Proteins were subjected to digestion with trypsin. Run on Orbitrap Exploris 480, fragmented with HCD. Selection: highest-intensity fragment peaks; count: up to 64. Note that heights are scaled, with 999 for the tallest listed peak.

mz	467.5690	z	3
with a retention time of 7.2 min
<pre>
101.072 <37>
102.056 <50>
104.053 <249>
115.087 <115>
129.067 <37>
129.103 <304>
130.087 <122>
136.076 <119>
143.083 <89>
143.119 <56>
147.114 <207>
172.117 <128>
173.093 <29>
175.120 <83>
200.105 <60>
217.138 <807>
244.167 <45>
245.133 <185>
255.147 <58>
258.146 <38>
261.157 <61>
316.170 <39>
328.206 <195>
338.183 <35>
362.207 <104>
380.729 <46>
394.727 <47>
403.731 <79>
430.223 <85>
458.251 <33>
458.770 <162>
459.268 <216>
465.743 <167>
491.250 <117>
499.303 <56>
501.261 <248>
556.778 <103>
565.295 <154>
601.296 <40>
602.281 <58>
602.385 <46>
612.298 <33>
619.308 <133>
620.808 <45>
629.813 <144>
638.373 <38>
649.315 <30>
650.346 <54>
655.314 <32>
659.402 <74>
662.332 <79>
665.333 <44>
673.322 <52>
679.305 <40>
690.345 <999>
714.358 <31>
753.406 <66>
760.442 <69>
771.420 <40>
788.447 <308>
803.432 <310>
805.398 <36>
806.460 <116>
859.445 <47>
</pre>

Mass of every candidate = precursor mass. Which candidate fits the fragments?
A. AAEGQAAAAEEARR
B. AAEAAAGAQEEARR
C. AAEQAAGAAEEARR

Candidate C. How many b and y ions does each candidate match? 5 for A, 7 for B and 9 for C.

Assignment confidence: 99%
Peak identities: 501.261 -> y10(2+) | 465.743 -> y9(2+) | 565.295 -> y11(2+) | 629.813 -> y12(2+) | 115.087 -> a2 | 556.778 -> y11-17(2+) | 143.083 -> b2 | 430.223 -> y8(2+) | 175.120 -> y1 | 102.056 -> immonium E | 859.445 -> y8 | 620.808 -> y12-18(2+) | 665.333 -> y13(2+) | 101.072 -> immonium Q | 714.358 -> y6-17
Likely also present: KRFGLGEK, charge 2, m/z 467.78; its peaks: 147.114 -> y1 | 602.385 -> b5 | 659.402 -> b6 | 788.447 -> b7 | 806.460 -> y7